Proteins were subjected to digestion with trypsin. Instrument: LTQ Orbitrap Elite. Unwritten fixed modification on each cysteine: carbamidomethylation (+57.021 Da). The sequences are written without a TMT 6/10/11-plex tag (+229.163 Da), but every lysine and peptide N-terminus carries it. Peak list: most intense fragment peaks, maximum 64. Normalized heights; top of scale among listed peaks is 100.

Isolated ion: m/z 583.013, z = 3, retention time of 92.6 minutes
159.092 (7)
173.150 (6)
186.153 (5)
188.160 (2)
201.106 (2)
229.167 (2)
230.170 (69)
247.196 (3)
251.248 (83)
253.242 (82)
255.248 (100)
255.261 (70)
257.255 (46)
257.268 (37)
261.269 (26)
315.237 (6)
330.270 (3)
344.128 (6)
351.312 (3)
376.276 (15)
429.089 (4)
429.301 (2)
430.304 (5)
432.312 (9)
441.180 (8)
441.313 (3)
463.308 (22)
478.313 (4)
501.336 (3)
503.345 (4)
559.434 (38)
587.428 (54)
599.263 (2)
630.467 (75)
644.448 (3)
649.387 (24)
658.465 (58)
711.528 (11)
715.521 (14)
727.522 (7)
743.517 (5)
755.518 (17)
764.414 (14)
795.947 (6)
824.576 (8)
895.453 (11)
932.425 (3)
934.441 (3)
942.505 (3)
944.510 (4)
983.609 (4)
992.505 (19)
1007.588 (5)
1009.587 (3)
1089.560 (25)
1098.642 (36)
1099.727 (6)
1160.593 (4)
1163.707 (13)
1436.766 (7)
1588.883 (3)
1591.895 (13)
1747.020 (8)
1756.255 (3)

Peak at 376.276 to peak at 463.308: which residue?
The observed gap, 87.032, agrees with the residue mass of serine (S), 87.032.

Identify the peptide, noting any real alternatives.
KAPPMDWSK, 0.99

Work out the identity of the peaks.
159.092 (Imm-W), 230.170 (tag ion), 344.128 (PMD internal), 376.276 (y1), 441.180 (PPMD internal), 463.308 (y2), 559.434 (a1), 587.428 (b1), 630.467 (a2), 649.387 (y3), 658.465 (b2), 727.522 (a3), 755.518 (b3), 764.414 (y4), 895.453 (y5), 983.609 (b5), 992.505 (y6), 1089.560 (y7), 1098.642 (b6), 1160.593 (y8), 1747.020 (parent)

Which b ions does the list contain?
b1, b2, b3, b5 and b6.

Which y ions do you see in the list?
y1, y2, y3, y4, y5, y6, y7 and y8.

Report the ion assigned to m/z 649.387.
m/z 649.387 is labelled y3, which refers to the last 3 residues (WSK), charge 1+.